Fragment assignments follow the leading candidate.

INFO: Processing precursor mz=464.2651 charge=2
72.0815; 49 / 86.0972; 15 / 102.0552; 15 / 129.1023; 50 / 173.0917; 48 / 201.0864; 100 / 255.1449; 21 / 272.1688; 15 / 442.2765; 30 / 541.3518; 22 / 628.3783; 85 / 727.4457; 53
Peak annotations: y(2) = 272.1688 | y(4) = 442.2765 | y(5) = 541.3518 | y(6) = 628.3783 | y(7) = 727.4457 | b(2) = 201.0864 | y(2)-17 = 255.1449 | a(2) = 173.0917 | imm. V = 72.0815 | imm. E = 102.0552
Sequences that fit:
#1 AEVSVAVPR (near certain)
PTMs: none | Precursor error: -3.1 ppm | Share of listed intensity explained: 87% | Bonds covered: 5 of 8 | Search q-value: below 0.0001 | Precursor neutral mass: 926.516 Da | Residues the ladder does not order: A1-E2, A6-V7, P8-R9

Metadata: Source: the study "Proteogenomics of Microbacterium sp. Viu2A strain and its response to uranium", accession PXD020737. The specimen is from Microbacterium sp. Recorded for this sample: strain: Viu2A. Protease: trypsin. Acquisition was done on Q Exactive HF.